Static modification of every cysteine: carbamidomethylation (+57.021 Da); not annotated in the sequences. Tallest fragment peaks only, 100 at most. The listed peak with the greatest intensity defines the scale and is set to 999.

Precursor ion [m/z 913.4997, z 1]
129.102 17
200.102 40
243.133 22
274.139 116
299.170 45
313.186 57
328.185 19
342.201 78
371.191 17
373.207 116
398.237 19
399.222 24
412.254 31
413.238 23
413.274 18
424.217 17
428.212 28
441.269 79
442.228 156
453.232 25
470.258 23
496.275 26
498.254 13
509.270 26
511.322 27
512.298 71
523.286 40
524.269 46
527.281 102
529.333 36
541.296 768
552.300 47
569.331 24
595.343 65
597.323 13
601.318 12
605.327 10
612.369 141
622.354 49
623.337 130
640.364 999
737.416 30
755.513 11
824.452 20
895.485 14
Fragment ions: 200.102: b2 | 243.133: internal IE | 274.139: y3 | 313.186: b3 | 328.185: internal EVV | 342.201: internal IEV | 371.191: internal QIE | 373.207: y4 | 424.217: b4-H2O | 441.269: internal IEVV | 442.228: b4 | 470.258: internal QIEV | 523.286: b5-H2O | 524.269: b5-NH3 | 541.296: b5 | 601.318: y6 | 612.369: a6 | 622.354: b6-H2O | 623.337: b6-NH3 | 640.364: b6 | 737.416: b7 | 824.452: b8 | 895.485: p-H2O
Assignment: AQIEVVPSA
Assignment confidence: 0.99
PTMs: none; Chemical formula: C40H68N10O14; Calculated mass: 912.4916 Da; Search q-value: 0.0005; From protein: Large ribosomal subunit protein uL11 (RPL12, P30050); Residues: 69-77; Stretches of unproven order: A1-Q2

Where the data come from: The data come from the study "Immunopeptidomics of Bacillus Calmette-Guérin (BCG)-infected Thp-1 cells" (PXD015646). Sample details: organism: Homo sapiens infected with Mycobacterium bovis BCG; strain: THP-1; material: macrophage-like cells (PMA-differentiated); treatment: infection with BCG-GFP; extract: HLA class I-bound peptides (W6/32 immunoprecipitation); fraction: pooled even HPLC fractions. The experiment did not involve protease digestion of the sample. Acquired on Orbitrap Fusion Lumos.